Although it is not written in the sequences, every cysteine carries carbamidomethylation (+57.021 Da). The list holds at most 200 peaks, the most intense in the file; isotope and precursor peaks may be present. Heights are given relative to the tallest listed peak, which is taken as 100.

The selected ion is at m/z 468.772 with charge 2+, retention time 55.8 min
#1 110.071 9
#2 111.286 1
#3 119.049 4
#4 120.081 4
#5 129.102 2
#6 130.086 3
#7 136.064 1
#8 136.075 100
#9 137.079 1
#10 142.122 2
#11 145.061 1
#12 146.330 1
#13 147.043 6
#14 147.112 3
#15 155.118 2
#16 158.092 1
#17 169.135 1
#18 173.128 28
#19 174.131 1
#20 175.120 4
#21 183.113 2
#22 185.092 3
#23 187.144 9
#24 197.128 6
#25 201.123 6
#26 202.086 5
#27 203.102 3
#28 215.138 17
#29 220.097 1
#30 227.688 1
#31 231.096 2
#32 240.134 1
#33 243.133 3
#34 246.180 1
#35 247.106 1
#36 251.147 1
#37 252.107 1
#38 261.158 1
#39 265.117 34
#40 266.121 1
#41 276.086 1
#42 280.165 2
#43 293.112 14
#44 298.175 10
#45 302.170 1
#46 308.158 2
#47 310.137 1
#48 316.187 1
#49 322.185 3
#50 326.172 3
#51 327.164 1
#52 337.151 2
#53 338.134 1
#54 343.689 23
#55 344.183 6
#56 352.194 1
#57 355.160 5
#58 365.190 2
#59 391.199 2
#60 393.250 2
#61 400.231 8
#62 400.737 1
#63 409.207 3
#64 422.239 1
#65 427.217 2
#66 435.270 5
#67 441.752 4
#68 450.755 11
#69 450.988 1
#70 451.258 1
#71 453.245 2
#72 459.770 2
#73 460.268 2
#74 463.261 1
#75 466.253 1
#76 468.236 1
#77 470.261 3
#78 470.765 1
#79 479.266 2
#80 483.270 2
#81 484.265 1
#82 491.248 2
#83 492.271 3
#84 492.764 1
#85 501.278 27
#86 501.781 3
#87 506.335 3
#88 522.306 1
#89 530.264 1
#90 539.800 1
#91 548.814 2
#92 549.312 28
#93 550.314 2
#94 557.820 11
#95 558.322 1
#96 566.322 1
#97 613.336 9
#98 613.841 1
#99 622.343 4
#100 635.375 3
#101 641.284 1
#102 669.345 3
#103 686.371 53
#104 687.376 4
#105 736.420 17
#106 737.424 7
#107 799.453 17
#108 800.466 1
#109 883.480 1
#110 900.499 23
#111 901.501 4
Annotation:
120.081	imm F
129.102	y1-H2O+
130.086	y1-NH3+
147.112	y1+
173.128	a2+
174.131	a2+ isotope
183.113	b2-H2O+
201.123	b2+
246.180	y2+
302.170	b3+
393.250	y3+
459.770	p-H2O++
460.268	p-H2O++ isotope
506.335	y4+
635.375	y5+
736.420	y6+
737.424	y6+ isotope
Best hit: SLTELFVK
Estimated probability: 0.90
Modified residues: none
Monoisotopic mass: 935.5328 Da
Cleavages seen: 6 of 7
Species: Homo sapiens
Precursor neutral mass: 935.529 Da
Stretches of unproven order: S1-L2
Further peaks fit a co-eluting peptide: YEITTIHNLFR [z=3] - y1+ 175.120, b2+ 293.112, y2+ 322.185, y3+ 435.270, y4+ 549.312, y5+ 686.371, y6+ 799.453, y7+ 900.499

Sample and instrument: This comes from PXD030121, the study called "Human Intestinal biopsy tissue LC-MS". In terms of species, the sample is from Homo sapiens. The sample: material: colon biopsy tissue; clinical group: severe ulcerative colitis; treatment: none (no infliximab history). Digestion: trypsin. Spectra were recorded on Orbitrap Exploris 480 using HCD fragmentation.